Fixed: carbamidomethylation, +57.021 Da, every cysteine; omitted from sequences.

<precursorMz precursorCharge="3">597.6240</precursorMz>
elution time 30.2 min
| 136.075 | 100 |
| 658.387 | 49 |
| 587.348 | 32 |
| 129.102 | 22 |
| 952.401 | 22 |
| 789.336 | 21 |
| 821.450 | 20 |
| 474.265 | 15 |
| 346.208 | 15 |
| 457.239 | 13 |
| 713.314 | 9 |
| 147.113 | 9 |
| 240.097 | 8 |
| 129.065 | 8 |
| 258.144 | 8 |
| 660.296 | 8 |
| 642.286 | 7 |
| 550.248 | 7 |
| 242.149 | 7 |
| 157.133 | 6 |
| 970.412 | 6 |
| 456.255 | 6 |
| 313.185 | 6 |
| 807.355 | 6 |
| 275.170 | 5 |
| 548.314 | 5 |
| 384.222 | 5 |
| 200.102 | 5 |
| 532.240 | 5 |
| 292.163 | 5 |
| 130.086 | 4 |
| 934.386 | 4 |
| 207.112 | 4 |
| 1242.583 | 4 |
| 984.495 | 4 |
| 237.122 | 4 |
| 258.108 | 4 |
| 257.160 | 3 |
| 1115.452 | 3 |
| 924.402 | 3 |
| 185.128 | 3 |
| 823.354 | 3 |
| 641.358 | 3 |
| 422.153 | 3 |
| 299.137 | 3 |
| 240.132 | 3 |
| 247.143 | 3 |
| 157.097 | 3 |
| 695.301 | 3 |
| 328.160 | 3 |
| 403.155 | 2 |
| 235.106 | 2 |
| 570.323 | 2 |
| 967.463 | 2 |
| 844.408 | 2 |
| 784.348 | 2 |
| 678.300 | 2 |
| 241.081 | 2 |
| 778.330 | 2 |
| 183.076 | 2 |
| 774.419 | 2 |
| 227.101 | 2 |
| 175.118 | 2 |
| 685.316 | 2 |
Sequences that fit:
1. EQYKEEYYALQAQK (0.99)
Modified residues: none; Bonds covered: 11 of 13; Species: Sordaria macrospora; Measured neutral mass: 1789.850 Da; Order not fixed by the main ion series: E1-Q2, Y3-K4
Matched peaks:
y1 +K: 147.113
y2 +Q: 275.170
y3 +A: 346.208
y4 +Q: 474.265
y5 +L: 587.348
y6 +A: 658.387
y7 +Y: 821.450
y10 +EEY: 1242.583
b2 +EQ: 258.108
b5 +YKE: 678.300
b6 +E: 807.355
b7 +Y: 970.412
y1-H2O: 129.102
y1-NH3: 130.086
y2-H2O: 257.160
y2-NH3: 258.144
y4-H2O: 456.255
y4-NH3: 457.239
y5-NH3: 570.323
y6-NH3: 641.358
b2-H2O: 240.097
b2-NH3: 241.081
b3-H2O: 403.155
b4-NH3: 532.240
b5-H2O: 660.296
b6-H2O: 789.336
b7-H2O: 952.401
b8-H2O: 1115.452
internal AL-CO: 157.133
internal AL: 185.128
internal QA: 200.102
internal YA-CO: 207.112
internal YA: 235.106
internal LQ: 242.149
internal YK: 292.163
internal ALQ: 313.185
internal QAQ: 328.160
internal ALQA: 384.222
internal EEY: 422.153
internal YKEE: 550.248
imm. Y: 136.075

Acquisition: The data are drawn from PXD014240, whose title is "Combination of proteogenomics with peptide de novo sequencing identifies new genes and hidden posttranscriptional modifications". The sample comes from Sordaria macrospora. Recorded for this sample: strain: R19027 (wild type); genotype: wild type; genome: PRJNA391581; material: mycelium; time: 7 days; medium: BMM liquid medium; method: trypsin digestion, pH 8. Proteins were proteolysed with trypsin.